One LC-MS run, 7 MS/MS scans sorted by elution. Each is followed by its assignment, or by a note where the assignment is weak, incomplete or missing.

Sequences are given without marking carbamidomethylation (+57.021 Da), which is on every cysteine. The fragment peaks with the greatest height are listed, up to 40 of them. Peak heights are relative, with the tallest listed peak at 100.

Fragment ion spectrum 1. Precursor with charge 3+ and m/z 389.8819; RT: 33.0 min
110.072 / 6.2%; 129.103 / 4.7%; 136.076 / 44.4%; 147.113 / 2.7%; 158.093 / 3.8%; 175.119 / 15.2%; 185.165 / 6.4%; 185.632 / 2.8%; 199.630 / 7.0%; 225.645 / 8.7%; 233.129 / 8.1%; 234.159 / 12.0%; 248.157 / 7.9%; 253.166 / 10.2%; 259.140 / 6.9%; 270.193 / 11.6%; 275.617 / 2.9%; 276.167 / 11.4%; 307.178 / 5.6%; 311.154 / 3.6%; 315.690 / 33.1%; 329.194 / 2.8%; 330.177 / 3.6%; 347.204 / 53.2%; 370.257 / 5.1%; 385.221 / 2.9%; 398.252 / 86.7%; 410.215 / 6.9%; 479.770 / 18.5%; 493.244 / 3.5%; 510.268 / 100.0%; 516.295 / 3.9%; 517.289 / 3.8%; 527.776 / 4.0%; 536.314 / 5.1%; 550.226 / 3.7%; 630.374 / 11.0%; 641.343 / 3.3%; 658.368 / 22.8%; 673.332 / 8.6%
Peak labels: 175.119 y1; 276.167 y2; 347.204 y3; 510.268 y4; 673.332 y5; 527.776 y8 2+; 270.193 b2; 398.252 b3; 199.630 b3 2+; 248.157 b4 2+; 658.368 b5; 158.093 y1-NH3; 259.140 y2-NH3; 329.194 y3-H2O; 330.177 y3-NH3; 493.244 y4-NH3; 253.166 b2-NH3; 641.343 b5-NH3; 370.257 a3; 630.374 a5; 136.076 Imm-Y
Interpretation: LRQPYYATR
Assignment confidence: 0.99
Protein match: Tyrosine-protein phosphatase non-receptor type 6 (PTPN6, P29350) | Organism: Homo sapiens | Observed mass: 1166.624 Da | Order not shown by the fragments: none

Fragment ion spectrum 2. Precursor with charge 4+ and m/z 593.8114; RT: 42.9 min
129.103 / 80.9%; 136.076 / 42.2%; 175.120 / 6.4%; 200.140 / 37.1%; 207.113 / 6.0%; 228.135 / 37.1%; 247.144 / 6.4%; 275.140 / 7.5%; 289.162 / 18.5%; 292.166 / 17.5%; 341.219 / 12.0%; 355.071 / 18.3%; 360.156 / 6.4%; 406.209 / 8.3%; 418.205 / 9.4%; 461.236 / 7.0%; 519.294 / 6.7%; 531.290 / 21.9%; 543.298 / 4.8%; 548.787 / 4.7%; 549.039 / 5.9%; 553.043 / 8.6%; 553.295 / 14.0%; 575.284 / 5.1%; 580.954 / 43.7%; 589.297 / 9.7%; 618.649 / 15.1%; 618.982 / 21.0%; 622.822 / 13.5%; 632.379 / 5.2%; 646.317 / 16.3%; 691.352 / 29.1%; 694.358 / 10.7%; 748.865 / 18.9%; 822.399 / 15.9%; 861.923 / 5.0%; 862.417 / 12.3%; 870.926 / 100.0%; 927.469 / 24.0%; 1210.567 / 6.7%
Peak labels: 622.822 y11 2+; 691.352 y12 2+; 461.236 y12 3+; 748.865 y13 2+; 822.399 y14 2+; 870.926 y15 2+; 580.954 y15 3+; 927.469 y16 2+; 618.649 y16 3+; 694.358 y18 3+; 553.043 y19 4+; 292.166 b2; 406.209 b3; 519.294 b4; 632.379 b5; 861.923 y15-H2O 2+; 862.417 y15-NH3 2+; 275.140 b2-NH3; 589.297 parent-H2O 4+; 136.076 Imm-Y; 553.295 y19 4+ iso1; 618.982 y16 3+ iso1
Interpretation: YKNILPFDHSRVILQGRDSN
Assignment confidence: 0.60
Observed mass: 2371.216 Da

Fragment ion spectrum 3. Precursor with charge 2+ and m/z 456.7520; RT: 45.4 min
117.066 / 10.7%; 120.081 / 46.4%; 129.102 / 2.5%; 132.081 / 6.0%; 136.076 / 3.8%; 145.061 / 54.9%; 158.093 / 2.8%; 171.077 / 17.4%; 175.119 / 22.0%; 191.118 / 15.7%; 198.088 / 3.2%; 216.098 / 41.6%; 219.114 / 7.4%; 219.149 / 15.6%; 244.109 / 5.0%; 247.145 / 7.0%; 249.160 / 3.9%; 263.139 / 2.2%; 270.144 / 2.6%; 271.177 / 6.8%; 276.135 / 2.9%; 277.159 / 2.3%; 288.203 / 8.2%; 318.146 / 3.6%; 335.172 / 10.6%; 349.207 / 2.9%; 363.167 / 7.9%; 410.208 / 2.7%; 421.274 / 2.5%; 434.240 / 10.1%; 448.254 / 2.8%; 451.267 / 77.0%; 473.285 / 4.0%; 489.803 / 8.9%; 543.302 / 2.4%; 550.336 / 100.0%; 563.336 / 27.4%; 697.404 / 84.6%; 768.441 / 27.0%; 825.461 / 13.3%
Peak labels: 175.119 y1; 288.203 y2; 451.267 y3; 550.336 y4; 697.404 y5; 349.207 y5 2+; 768.441 y6; 825.461 y7; 145.061 b2; 216.098 b3; 363.167 b4; 158.093 y1-NH3; 271.177 y2-NH3; 434.240 y3-NH3; 198.088 b3-H2O; 117.066 a2; 335.172 a4; 191.118 AF-CO internal; 219.114 AF internal; 219.149 FV-CO internal; 247.145 FV internal; 263.139 VY internal; 276.135 GAF internal; 410.208 FVY internal; 120.081 Imm-F; 136.076 Imm-Y
Interpretation: SGAFVYLR
Assignment confidence: 0.99
Protein match: Tyrosine-protein phosphatase non-receptor type 6 (PTPN6, P29350) | Organism: Homo sapiens | Observed mass: 911.489 Da | Order not shown by the fragments: none

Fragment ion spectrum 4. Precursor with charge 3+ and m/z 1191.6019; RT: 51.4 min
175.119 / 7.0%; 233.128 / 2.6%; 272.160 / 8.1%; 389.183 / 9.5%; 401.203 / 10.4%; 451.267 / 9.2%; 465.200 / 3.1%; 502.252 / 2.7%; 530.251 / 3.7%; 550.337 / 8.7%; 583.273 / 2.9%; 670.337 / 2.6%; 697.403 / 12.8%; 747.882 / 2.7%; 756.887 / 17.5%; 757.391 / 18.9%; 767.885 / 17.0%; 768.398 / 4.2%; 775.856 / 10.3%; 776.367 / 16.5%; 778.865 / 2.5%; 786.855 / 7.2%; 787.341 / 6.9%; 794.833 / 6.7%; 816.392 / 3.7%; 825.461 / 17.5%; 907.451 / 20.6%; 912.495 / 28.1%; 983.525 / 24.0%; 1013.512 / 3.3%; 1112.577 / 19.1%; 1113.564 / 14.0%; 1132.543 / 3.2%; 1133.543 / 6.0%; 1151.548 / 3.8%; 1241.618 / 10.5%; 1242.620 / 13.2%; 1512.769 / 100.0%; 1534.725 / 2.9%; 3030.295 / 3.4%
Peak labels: 175.119 y1; 451.267 y3; 550.337 y4; 697.403 y5; 825.461 y7; 912.495 y8; 983.525 y9; 1112.577 y10; 1241.618 y11; 1512.769 y14; 756.887 y14 2+; 747.882 y14-H2O 2+; 272.160 TGI internal; 401.203 GLET internal; 757.391 y14 2+ iso1; 1242.620 y11 iso1
Interpretation: (+43.01)-GGLETFDSLTDLVEHFKKTGIEEASGAFVYLR
Assignment confidence: 0.90
Protein match: Tyrosine-protein phosphatase non-receptor type 6 (PTPN6, P29350) | Organism: Homo sapiens | Observed mass: 3571.784 Da | Order not shown by the fragments: G1-K18, T19-I21, G26-A27, Y30-L31

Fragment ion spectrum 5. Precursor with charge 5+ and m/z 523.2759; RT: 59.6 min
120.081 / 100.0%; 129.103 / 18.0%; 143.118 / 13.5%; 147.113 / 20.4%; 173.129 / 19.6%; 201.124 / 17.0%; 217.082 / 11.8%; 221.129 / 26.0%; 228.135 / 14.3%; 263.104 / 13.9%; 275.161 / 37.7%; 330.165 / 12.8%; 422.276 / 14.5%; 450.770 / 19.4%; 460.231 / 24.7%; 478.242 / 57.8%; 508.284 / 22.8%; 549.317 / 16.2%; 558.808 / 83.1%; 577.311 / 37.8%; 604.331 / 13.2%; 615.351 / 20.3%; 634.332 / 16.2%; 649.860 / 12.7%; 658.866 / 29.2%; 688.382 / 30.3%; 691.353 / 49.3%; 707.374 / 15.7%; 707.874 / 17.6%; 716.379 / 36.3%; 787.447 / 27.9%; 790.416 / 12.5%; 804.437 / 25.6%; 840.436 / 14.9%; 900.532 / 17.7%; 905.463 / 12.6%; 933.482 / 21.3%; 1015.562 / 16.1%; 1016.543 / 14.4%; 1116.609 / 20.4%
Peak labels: 147.113 y1; 422.276 y3; 688.382 y5; 787.447 y6; 900.532 y7; 450.770 y7 2+; 1015.562 y8; 508.284 y8 2+; 1116.609 y9; 558.808 y9 2+; 615.351 y10 2+; 658.866 y11 2+; 716.379 y12 2+; 840.436 y14 2+; 478.242 b4; 577.311 b5; 634.332 b6; 691.353 b7; 804.437 b8; 933.482 b9; 129.103 y1-H2O; 649.860 y11-H2O 2+; 707.374 y12-H2O 2+; 460.231 b4-H2O; 549.317 a5; 173.129 TV-CO internal; 201.124 TV internal; 217.082 TD internal; 228.135 GGL internal; 263.104 FD internal; 330.165 LTD internal; 120.081 Imm-F; 707.874 y12-H2O 2+ iso1
Interpretation: GRYTVGGLETFDSLTDLVEHFKK
Assignment confidence: 0.99
Protein match: Tyrosine-protein phosphatase non-receptor type 6 (PTPN6, P29350) | Organism: Homo sapiens | Observed mass: 2611.343 Da | Order not shown by the fragments: G1-T4, T10-F11, E19-H20, F21-K22

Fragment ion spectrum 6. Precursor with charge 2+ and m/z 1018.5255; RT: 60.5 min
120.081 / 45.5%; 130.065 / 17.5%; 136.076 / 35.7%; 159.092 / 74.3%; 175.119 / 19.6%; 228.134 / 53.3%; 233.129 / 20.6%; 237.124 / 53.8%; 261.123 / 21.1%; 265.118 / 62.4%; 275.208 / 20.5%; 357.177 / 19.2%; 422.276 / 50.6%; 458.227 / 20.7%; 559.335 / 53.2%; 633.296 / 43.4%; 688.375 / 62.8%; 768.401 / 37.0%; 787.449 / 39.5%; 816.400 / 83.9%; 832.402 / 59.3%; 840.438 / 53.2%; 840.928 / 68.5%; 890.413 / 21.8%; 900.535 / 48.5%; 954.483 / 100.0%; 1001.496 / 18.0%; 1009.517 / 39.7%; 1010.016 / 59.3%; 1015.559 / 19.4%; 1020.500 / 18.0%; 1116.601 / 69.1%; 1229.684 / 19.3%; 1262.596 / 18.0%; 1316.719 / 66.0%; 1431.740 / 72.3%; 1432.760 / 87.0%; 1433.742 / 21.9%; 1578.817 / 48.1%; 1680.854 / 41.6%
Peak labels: 275.208 y2; 422.276 y3; 559.335 y4; 688.375 y5; 787.449 y6; 900.535 y7; 1015.559 y8; 1116.601 y9; 1229.684 y10; 1316.719 y11; 1431.740 y12; 1578.817 y13; 840.438 y14 2+; 228.134 b3; 357.177 b4; 458.227 b5; 1009.517 parent-H2O 2+; 1010.016 parent-NH3 2+; 120.081 Imm-F
Interpretation: GGLETFDSLTDLVEHFKK
Assignment confidence: 0.99
Protein match: Tyrosine-protein phosphatase non-receptor type 6 (PTPN6, P29350) | Organism: Homo sapiens | Observed mass: 2035.036 Da | Order not shown by the fragments: G1-L3

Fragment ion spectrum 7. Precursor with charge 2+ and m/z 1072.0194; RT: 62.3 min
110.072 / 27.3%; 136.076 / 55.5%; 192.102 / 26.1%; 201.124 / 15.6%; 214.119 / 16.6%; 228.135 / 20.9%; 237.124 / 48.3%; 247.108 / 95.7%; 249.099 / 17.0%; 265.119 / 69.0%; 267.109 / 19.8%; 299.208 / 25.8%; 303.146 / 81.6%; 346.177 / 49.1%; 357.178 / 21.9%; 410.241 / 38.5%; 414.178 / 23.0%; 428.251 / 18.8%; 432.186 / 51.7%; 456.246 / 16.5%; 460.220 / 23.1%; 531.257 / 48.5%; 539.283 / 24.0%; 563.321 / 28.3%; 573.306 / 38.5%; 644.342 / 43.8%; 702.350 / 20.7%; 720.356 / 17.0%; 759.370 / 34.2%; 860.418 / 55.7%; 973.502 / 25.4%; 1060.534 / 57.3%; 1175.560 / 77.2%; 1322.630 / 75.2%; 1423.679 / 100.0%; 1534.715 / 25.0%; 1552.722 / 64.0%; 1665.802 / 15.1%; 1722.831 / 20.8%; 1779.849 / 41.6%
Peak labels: 303.146 y2; 432.186 y3; 531.257 y4; 644.342 y5; 759.370 y6; 860.418 y7; 973.502 y8; 1060.534 y9; 1175.560 y10; 1322.630 y11; 1423.679 y12; 1552.722 y13; 1665.802 y14; 1722.831 y15; 1779.849 y16; 265.119 b2; 720.356 b7; 414.178 y3-H2O; 1534.715 y13-H2O; 247.108 b2-H2O; 346.177 b3-H2O; 460.220 b5-H2O; 573.306 b6-H2O; 702.350 b7-H2O; 237.124 a2; 201.124 TV internal; 214.119 VGG internal; 228.135 GGL internal; 249.099 EH-H2O internal; 267.109 EH internal; 357.178 GGLE internal; 110.072 Imm-H; 136.076 Imm-Y
Interpretation: YTVGGLETFDSLTDLVEHF
Assignment confidence: 0.99
Protein match: Tyrosine-protein phosphatase non-receptor type 6 (PTPN6, P29350) | Organism: Homo sapiens | Observed mass: 2142.024 Da | Order not shown by the fragments: Y1-T2, H18-F19

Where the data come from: The analysed material came from Homo sapiens. The technique used to fragment the peptides was HCD.